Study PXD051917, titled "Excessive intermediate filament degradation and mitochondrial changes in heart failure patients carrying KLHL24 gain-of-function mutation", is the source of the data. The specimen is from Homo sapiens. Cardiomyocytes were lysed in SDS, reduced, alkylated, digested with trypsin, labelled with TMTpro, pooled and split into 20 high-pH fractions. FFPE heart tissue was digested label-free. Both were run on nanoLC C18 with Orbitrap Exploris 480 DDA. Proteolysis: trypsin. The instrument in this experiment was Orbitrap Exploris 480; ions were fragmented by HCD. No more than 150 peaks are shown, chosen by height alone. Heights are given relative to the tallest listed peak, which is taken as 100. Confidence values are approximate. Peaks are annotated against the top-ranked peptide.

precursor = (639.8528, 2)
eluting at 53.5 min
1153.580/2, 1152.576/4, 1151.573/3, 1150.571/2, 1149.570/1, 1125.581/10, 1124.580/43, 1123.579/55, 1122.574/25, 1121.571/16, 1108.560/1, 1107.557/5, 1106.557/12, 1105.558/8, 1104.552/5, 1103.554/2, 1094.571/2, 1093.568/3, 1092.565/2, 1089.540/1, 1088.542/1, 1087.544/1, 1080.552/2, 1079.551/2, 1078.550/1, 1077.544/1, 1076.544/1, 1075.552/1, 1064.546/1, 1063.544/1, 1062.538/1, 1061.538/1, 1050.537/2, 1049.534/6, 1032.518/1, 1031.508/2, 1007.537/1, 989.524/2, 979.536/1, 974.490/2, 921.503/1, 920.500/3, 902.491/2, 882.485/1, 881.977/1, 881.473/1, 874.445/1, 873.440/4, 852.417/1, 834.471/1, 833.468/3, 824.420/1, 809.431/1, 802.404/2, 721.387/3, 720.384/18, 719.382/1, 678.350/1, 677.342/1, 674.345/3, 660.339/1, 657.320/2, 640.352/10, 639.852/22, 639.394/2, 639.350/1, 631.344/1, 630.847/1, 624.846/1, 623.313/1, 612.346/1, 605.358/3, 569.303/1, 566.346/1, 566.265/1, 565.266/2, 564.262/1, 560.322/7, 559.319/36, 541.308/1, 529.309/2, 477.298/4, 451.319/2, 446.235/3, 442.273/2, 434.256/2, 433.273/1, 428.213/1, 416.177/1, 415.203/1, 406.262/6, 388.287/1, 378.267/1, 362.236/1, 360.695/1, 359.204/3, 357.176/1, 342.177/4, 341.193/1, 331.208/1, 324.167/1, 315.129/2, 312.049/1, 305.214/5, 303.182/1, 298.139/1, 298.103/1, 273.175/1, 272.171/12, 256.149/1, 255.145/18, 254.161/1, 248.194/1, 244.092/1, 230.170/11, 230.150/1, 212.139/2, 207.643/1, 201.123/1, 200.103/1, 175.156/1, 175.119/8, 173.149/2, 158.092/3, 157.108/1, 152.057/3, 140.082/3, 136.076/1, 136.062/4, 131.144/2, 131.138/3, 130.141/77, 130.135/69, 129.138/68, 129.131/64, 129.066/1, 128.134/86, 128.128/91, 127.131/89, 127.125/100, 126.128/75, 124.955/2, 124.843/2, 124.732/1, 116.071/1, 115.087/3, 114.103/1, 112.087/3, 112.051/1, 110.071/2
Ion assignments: 112.087: imm R-NH3, 126.128: reporter, 127.125: reporter, 127.131: reporter, 128.128: reporter, 128.134: reporter, 129.131: reporter, 129.138: reporter, 130.135: reporter, 130.141: reporter, 131.138: reporter, 131.144: reporter, 157.108: y1-H2O, 158.092: y1-NH3, 175.119: y1, 254.161: y2-H2O, 255.145: y2-NH3, 256.149: y2-NH3 M+1, 272.171: y2, 273.175: y2 M+1, 305.214: whole tag, 315.129: int(AQD), 341.193: y3-H2O, 342.177: y3-NH3, 357.176: int(QDL), 359.204: y3, 378.267: a1, 406.262: b1, 428.213: int(AQDL), 446.235: y4, 477.298: b2, 541.308: y5-H2O, 559.319: y5, 560.322: y5 M+1, 605.358: b3, 630.847: prec-H2O^2+, 631.344: prec-H2O^2+ M+1, 639.852: prec^2+, 640.352: prec^2+ M+1, 657.320: y6-NH3, 674.345: y6, 720.384: b4, 721.387: b4 M+1, 802.404: y7, 833.468: b5, 834.471: b5 M+1, 873.440: y8, 874.445: y8 M+1, 902.491: b6-H2O, 920.500: b6, 921.503: b6 M+1, 979.536: a7, 989.524: b7-H2O, 1007.537: b7
Potential peptides:
- (+304.21)-TAQDLSSPR (99%)
Formula: C47[13C]7H92N14[15N]2O19
Monoisotopic mass: 1277.6900 Da
Mass error: +0.8 ppm
Share of listed intensity explained: 75%
Cleavages seen: 8 of 8
From protein: Probable ATP-dependent RNA helicase DDX20 (DDX20, Q9UHI6)
Location: 42-50
Measured neutral mass: 1277.691 Da
Order not fixed by the main ion series: none